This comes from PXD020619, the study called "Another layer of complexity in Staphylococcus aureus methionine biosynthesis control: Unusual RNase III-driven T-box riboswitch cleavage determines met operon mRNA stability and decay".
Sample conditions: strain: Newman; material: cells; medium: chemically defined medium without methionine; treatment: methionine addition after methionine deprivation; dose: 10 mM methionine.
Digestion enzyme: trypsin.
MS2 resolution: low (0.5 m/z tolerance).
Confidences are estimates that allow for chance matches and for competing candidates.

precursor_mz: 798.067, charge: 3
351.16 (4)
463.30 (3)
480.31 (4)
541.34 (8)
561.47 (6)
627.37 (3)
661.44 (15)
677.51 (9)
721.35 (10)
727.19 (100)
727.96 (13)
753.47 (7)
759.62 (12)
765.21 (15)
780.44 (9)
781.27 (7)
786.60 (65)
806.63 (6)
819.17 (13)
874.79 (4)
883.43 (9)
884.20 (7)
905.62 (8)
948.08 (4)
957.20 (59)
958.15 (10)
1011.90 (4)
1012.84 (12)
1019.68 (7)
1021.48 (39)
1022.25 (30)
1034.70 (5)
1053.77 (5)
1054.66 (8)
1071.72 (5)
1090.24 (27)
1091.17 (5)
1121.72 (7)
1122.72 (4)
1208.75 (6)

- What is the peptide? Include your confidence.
  VNHEFESLDLSSEVEK(+8)GESIK(+8) (prob. 0.99)

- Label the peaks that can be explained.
  b3+ 351.16
b4-NH3+ 463.30
b4+ 480.31
y5+ 541.34
y10++ 561.47
b5+ 627.37
y12++ 661.44
y6+ 677.51
y19-H2O+++ 721.35
y19+++ 727.19
y20+++ 765.21
y7+ 806.63
y15++ 819.17
y16++ 883.43
y8+ 905.62
y17-H2O++ 948.08
y17++ 957.20
y18-H2O++ 1012.84
b18++ 1019.68
y18++ 1021.48
y9+ 1034.70
b9+ 1071.72
y19++ 1090.24
y10+ 1121.72
y10+ 13C 1122.72
y11+ 1208.75

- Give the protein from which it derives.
  Phosphoribosylformylglycinamidine synthase subunit PurL (purL, A6QFS7), residues 597 to 617.

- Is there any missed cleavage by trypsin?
  No, none.